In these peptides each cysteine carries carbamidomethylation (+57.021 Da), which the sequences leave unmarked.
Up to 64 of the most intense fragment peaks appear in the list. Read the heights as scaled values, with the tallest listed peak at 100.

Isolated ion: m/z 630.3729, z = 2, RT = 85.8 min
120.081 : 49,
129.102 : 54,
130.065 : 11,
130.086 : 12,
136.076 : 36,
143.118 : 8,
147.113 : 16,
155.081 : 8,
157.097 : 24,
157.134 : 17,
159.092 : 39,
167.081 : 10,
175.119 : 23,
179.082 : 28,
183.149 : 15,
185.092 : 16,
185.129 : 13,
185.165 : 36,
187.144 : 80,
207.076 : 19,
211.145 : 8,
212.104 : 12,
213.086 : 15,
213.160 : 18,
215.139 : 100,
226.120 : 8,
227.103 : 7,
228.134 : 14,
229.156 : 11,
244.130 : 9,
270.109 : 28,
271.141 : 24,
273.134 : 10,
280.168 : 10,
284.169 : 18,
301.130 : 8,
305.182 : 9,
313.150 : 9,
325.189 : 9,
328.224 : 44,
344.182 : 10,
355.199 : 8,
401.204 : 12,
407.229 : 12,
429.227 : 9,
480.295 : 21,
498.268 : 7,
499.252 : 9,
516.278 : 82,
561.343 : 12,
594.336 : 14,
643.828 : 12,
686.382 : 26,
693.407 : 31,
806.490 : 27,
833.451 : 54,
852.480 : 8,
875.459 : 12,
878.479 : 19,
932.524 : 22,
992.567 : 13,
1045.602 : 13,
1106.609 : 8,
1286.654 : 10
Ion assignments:
147.11 y1
305.18 y3
516.28 y5
686.38 y7
833.45 y8
932.52 y9
1045.60 y10
215.14 b2
328.22 b3
129.10 y1-H2O
130.09 y1-NH3
498.27 y5-H2O
499.25 y5-NH3
187.14 a2
313.15 int PNT
325.19 int LPN
120.08 imm(F)
Suggested sequence: TLLVFGLPNTGK - confident, 99%
PTMs: none | Error: +2.2 ppm | Intensity explained: 45% | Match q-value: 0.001

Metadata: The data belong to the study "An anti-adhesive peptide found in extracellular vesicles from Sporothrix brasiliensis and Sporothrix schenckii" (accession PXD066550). Sample source (organism): Sporothrix sp. The digestion used trypsin. These are HCD spectra acquired on Orbitrap Exploris 480.